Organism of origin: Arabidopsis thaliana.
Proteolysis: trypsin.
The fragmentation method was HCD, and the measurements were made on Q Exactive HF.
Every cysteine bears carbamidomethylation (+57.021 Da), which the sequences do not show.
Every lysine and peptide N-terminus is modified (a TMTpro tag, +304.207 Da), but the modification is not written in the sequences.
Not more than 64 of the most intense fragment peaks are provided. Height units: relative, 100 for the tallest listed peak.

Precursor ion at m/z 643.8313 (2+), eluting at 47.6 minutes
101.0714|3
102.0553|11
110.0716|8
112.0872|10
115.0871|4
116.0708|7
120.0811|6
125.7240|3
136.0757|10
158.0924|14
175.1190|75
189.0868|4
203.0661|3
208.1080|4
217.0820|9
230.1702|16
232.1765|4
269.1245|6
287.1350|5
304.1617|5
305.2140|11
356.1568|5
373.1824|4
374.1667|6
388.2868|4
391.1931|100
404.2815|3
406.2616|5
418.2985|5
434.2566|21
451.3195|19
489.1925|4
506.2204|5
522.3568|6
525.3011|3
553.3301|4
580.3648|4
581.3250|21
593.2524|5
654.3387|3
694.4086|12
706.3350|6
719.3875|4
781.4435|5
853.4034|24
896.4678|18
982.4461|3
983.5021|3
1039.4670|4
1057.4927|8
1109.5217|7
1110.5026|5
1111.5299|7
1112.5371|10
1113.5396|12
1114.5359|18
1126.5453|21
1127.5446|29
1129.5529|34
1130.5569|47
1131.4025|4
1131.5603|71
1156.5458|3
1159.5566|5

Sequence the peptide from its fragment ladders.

The precursor ion (m/z 643.8313, charge 2+) has a neutral mass of 1285.648 Da.

y series read C-terminus first; origin at water plus a proton (19.018):
y1 175.1190: +156.1012 = R
y2 304.1617: +129.0427 = E
y3 391.1931: +87.0314 = S
y4 506.2204: +115.0273 = D
y5 593.2524: +87.0320 = S
y6 706.3350: +113.0826 = L/I
y7 853.4034: +147.0684 = F
Delta (MH+ - last y): 433.25 = E with the terminal +304.21

b ladder, read from the N-terminal end, beginning with a proton (1.007):
b1 434.2566: +433.2493 = E with the terminal +304.21
b2 581.3250: +147.0684 = F
b3 694.4086: +113.0836 = L/I
b4 781.4435: +87.0349 = S
b5 896.4678: +115.0243 = D
b6 983.5021: +87.0343 = S
b7 1112.5371: +129.0350 = E
What remains between the final b ion and the whole peptide (MH+, less water)? 156.11 = R

Sequence matched: EFLSDSER (theoretical mass 1285.647 Da). The masses do not tell L from I, so that choice is not read from the ladders.

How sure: very strong, 99%
Fragment ions: y3 391.1931, y1 175.1190, y7 853.4034, b2 581.3250, b1 434.2566, b5 896.4678, y1-NH3 158.0924, b7 M+1 1113.5396, b3 694.4086, Imm-E 102.0553, tag ion 305.2140, b7 1112.5371, Imm-R-NH3 112.0872, SE internal 217.0820, y6 706.3350, y3-NH3 374.1667, Imm-F 120.0811, y4 506.2204, y2 304.1617, b4 781.4435, a1 406.2616, y5 593.2524, y2-NH3 287.1350, SE-CO internal 189.0868, a2 553.3301, y3-H2O 373.1824, y4-NH3 489.1925, b6 983.5021, SD internal 203.0661